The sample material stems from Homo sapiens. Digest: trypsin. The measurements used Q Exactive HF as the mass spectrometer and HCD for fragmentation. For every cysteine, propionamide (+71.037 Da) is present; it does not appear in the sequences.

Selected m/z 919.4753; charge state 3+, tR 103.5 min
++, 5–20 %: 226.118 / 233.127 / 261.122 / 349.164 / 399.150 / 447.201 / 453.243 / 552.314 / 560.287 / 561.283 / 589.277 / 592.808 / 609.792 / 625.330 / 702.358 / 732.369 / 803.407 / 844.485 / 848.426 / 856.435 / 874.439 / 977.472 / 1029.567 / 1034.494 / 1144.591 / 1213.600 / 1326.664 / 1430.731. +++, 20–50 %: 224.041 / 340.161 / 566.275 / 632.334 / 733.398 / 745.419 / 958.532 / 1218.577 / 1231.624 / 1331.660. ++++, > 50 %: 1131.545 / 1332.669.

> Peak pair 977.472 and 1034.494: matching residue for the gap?
Measured gap 57.022 versus residue mass 57.021: a match to glycine (G).

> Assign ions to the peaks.
internal PQ: 226.118
internal PY-CO: 233.127
internal PY: 261.122
internal PQN: 340.161
y2+: 349.164
internal PGED: 399.150
internal PYW: 447.201
internal PQNL: 453.243
internal PQNLV: 552.314
internal PYWI: 560.287
a5+: 561.283
y10++: 566.275
b5+: 589.277
y11++: 609.792
b6+: 702.358
internal PYWITA: 732.369
y6+: 733.398
b7+: 803.407
y7+: 848.426
b8-H2O+: 856.435
b8+: 874.439
y8+: 977.472
y9+: 1034.494
y10+: 1131.545
b11+: 1213.600
y11+: 1218.577
y12+: 1331.660
y12+ isotope: 1332.669
y13+: 1430.731

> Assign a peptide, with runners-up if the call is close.
AAPYWITAPQNLVLSPGEDGTLICR
Reliability: near certain, 99%

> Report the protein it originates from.
Neuronal cell adhesion molecule (NRCAM, Q92823), residues 359 to 383.